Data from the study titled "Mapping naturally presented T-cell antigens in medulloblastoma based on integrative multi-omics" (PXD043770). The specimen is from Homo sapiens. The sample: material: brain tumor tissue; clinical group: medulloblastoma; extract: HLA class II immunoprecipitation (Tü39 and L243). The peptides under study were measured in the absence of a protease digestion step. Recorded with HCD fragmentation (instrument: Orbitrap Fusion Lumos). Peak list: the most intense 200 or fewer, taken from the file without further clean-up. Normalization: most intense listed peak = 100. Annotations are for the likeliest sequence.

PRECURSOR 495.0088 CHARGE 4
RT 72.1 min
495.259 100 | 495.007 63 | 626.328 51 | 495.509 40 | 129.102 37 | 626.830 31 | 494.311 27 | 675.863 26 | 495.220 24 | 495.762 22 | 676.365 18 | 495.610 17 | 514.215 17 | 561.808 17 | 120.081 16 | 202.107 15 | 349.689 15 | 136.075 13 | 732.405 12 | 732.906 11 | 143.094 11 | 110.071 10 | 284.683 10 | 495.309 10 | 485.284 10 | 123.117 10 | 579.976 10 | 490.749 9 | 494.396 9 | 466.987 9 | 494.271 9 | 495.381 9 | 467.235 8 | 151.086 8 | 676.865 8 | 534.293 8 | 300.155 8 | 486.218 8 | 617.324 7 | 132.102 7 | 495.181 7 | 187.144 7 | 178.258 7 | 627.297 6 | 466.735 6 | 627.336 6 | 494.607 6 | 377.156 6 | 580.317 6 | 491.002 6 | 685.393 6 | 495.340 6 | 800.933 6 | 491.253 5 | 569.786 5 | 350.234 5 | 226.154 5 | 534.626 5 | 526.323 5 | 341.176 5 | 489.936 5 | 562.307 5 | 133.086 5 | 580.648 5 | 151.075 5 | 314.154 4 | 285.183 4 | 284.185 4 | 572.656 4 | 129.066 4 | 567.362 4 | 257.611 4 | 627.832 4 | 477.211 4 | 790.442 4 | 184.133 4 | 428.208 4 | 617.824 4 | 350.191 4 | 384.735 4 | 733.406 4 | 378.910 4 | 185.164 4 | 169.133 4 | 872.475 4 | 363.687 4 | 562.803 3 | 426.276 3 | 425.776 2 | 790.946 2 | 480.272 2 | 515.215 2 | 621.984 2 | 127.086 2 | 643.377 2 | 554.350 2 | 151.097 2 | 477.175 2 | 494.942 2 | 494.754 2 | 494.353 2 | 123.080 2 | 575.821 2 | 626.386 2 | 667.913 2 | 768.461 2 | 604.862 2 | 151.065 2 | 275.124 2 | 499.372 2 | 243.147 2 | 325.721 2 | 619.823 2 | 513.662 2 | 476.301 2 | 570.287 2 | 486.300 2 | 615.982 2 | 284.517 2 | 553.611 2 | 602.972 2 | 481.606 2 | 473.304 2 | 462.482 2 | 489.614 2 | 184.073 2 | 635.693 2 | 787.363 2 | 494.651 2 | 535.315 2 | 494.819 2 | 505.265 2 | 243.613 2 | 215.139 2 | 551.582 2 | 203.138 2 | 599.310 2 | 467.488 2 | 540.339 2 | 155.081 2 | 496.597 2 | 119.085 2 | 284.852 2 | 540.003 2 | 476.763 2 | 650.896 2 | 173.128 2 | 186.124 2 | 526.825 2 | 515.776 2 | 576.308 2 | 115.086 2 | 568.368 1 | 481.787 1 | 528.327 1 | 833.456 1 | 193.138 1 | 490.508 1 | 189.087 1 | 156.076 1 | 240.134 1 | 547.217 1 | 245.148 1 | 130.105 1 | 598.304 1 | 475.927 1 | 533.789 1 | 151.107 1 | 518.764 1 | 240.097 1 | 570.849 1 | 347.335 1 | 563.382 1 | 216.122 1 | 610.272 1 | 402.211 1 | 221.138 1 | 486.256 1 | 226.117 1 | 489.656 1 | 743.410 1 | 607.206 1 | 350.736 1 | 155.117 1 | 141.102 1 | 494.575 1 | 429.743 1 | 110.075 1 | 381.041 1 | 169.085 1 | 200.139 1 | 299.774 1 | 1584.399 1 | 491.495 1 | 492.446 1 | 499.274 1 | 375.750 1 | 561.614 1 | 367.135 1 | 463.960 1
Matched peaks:
prec(4+)+i	495.259
prec(4+)	495.007
y10(2+)	626.328
y10(2+)+i	626.830
y11(2+)	675.863
y11(2+)+i	676.365
b4	514.215
y9(2+)	561.808
imm. Y	136.075
y12(2+)	732.405
y12(2+)+i	732.906
imm. H	110.071
y14(3+)	579.976
prec-NH3(4+)	490.749
y11(2+)+2i	676.865
y13(3+)	534.293
a4	486.218
y10-H2O(2+)	617.324
y1	132.102
b5	627.297
y10(2+)+2i	627.336
b3	377.156
prec-NH3(4+)+i	491.002
y13(2+)	800.933
prec-NH3(4+)+2i	491.253
y6(2+)	350.234
y13(3+)+i	534.626
y9(2+)+i	562.307
b5(2+)	314.154
b4(2+)	257.611
y10(2+)+3i	627.832
b7(2+)	428.208
y10-H2O(2+)+i	617.824
y12(2+)+2i	733.406
b6(2+)	363.687
y8(2+)	480.272
b4+i	515.215
b15(3+)	615.982
b12-NH3(2+)	787.363
int(LVEY)	505.265
y2	203.138
prec-H2O(4+)	490.508
b2	240.097
b5-NH3	610.272
y6(2+)+i	350.736
Proposed peptides:
1) (-17.03)-QQHHLVEYMERRLAAL (prob. 99%)
Modifications: cyclisation to pyroglutamate on the N-terminus | Molecular formula: C87H137N27O24S | Theoretical neutral mass: 1976.0050 Da | Mass error: +0.5 ppm | Cleavages seen: 10 of 15 | Source protein: Olfactomedin-like protein 3 (OLFML3, Q9NRN5) | Observed mass: 1976.006 Da | Order not shown by the fragments: Q1-Q2, M9-E10, R11-A14